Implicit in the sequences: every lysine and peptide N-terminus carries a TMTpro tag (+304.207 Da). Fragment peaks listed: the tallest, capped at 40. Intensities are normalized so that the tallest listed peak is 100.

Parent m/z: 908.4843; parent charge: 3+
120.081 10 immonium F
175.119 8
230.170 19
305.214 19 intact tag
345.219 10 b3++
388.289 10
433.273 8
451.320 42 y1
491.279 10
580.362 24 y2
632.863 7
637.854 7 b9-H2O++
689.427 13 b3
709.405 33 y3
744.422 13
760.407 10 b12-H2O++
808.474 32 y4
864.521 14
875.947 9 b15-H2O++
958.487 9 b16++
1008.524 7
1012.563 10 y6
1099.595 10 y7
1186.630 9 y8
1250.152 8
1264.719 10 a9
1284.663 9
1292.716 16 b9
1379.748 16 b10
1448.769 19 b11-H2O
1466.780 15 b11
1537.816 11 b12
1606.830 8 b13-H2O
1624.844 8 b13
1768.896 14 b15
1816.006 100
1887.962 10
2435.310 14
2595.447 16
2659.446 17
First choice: RLDSITSSQSSASSGFVEEK, probability 0.99
PTMs: only the fixed ones
Calculated monoisotopic mass: 2722.4270 Da
Bonds covered: 12 of 19
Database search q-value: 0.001

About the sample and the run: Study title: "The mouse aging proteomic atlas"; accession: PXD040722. The sample was taken from Mus musculus. Conditions of this sample: strain: C57BL/6J; genotype: wild type; mixed in run: ages 6, 15, 24 and 30 months. Peptides were generated by digestion with trypsin. The instrument was Orbitrap Fusion Lumos.